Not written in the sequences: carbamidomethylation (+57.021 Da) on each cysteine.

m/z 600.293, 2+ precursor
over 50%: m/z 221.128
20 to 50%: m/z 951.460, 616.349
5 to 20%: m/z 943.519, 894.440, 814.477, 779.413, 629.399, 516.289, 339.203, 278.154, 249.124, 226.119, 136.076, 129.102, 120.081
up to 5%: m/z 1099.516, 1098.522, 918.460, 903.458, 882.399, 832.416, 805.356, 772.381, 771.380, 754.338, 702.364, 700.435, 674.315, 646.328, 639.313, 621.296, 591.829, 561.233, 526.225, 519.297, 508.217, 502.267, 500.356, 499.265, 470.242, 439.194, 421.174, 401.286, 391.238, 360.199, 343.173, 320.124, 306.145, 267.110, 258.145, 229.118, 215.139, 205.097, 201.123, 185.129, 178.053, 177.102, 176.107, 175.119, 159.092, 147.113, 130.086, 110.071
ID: TFGDYPQIMK (99%)
Molecular formula: C55H82N12O16S
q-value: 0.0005
Measured neutral mass: 1198.571 Da
Identified fragments:
  120.081 imm(F)
  129.102 y1-H2O
  130.086 y1-NH3
  136.076 imm(Y)
  147.113 y1
  177.102 int(FG-CO)
  205.097 int(FG)
  221.128 a2
  226.119 int(PQ)
  249.124 b2
  278.154 y2
  306.145 b3
  320.124 int(FGD)
  339.203 int(PQI)
  391.238 y3
  421.174 b4
  470.242 int(PQIM)
  502.267 y4-NH3
  519.297 y4
  616.349 y5
  779.413 y6
  894.440 y7
  951.460 y8
  1098.522 y9
  1099.516 y9 13C

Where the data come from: Taxon: Arabidopsis thaliana. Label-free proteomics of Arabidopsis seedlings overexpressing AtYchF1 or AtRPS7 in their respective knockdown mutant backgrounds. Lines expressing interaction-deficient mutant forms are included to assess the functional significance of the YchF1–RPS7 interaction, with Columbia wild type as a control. The digestion used trypsin. Instrument: Orbitrap Fusion Lumos, HCD.